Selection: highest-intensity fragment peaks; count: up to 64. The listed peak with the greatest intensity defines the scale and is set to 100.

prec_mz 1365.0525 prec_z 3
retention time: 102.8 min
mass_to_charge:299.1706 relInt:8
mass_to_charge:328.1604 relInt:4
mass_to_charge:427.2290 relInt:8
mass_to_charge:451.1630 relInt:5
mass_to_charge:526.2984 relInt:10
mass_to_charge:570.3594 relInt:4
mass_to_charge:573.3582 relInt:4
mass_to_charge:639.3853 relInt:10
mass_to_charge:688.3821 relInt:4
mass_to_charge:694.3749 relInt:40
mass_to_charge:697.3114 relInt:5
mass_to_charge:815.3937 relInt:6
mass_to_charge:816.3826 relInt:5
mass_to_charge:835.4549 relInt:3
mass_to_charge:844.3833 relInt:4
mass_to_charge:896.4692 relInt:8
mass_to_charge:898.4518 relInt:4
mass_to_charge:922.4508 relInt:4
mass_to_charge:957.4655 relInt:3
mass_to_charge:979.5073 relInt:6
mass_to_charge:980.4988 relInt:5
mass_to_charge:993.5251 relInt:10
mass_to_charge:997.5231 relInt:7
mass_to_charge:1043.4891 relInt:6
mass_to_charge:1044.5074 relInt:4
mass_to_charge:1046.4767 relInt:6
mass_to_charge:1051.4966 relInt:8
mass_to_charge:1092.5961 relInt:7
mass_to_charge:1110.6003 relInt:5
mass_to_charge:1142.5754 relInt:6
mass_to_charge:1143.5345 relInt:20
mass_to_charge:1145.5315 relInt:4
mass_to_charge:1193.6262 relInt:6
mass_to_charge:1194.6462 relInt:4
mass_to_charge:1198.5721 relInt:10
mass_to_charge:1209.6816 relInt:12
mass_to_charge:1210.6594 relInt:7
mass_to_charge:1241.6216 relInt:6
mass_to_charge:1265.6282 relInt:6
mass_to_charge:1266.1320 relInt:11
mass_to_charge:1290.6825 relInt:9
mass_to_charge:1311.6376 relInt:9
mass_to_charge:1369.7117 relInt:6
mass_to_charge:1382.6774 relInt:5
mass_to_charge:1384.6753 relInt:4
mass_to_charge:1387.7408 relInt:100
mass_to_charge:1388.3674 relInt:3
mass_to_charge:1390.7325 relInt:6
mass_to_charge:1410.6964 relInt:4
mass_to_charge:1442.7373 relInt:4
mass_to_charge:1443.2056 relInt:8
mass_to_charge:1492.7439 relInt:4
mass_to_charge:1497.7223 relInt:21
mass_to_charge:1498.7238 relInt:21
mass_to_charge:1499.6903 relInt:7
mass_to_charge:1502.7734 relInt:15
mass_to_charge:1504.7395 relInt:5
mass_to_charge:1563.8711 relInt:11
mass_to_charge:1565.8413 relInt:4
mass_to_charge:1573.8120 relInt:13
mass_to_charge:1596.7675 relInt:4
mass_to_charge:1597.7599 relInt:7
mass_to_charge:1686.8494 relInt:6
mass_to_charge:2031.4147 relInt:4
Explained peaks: y_5 (573.3582), y_6 (688.3821), y_7 (835.4549), y_9 (993.5251), y_11 (1193.6262), y_12 (1290.6825), y_13 (1387.7408), y_13++ (694.3749), y_14 (1502.7734), y_15 (1573.8120), y_23++ (1265.6282), y_26++ (1442.7373), b_3 (299.1706), b_4 (427.2290), b_5 (526.2984), b_6 (639.3853), b_8 (896.4692), b_9 (997.5231), b_10 (1110.6003), b_11 (1209.6816), b_14 (1563.8711), y_13-H2O (1369.7117), b_9-H2O (979.5073), b_9-NH3 (980.4988), b_10-H2O (1092.5961), int(QAQ) (328.1604), y_23++ 13C (1266.1320)
Call: VQAQVIQETIVPKEPPPEFEFIADPPSISAFDLDVVK
Match confidence: 99%
Mods: none
Formula: C190H294N42O58
Calculated mass: 4092.1347 Da
Error: +0.2 ppm
Intensity explained: 58%
Backbone bonds with an ion: 18 of 36
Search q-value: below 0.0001
Protein match: Splicing factor 3A subunit 1 (SF3A1, Q15459)
Species: Homo sapiens
Stretches of unproven order: V1-A3, Q7-E8, P12-E14, P15-I22, S27-I28, S29-A30, L33-K37

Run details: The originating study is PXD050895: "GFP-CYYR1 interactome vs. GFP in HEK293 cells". The sample was sourced from Homo sapiens. Sample details: strain: HEK293; material: cell lysate; extract: GFP-Trap affinity pull-down. Enzyme: trypsin. Spectra were acquired by HCD fragmentation; the instrument was Q Exactive HF-X.